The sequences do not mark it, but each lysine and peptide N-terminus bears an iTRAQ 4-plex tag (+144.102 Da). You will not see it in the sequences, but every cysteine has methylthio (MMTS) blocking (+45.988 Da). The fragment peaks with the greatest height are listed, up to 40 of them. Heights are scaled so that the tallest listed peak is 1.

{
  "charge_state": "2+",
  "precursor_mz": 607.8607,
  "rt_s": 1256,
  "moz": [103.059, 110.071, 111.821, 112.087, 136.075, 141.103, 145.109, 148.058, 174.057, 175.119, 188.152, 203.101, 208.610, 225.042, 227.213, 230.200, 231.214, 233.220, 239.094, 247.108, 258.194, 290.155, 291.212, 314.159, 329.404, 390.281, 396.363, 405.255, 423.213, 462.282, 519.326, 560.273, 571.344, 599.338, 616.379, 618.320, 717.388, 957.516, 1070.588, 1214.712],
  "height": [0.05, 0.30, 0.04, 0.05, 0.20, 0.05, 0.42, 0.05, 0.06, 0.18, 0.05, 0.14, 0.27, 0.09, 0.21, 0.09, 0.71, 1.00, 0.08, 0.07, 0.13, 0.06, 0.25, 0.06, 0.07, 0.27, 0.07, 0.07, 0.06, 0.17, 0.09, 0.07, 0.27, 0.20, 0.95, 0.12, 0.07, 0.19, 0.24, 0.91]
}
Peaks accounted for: 616.379: y4+, 1214.712: parent+, 145.109: whole tag, 110.071: immonium H, 390.281: y2+, 571.344: a4+, 291.212: y1+, 599.338: b4+, 957.516: y7+, 462.282: b3+, 258.194: b1+, 230.200: a1+, 519.326: y3+, 405.255: b2+
Proposed sequence: IFGHPEVK - almost certain, 99%
Elemental formula: C52[13C]6H91N13[15N]2O13
Calculated mass: 1213.7063 Da
Mass error: +0.5 ppm
Bond coverage: 7 of 7
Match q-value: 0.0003
From protein: Glutamine synthetase (TRITD_4Bv1G013920, A0A9R0SUM3)
Location: 113-120
Species: Triticum turgidum
Order not fixed by the main ion series: none

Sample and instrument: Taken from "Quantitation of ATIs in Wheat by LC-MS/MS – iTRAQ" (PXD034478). Organisms in this study: Triticum aestivum and Triticum turgidum subsp. durum. Enzymatic digestion was performed using trypsin. Mass spectrometer: Q Exactive HF.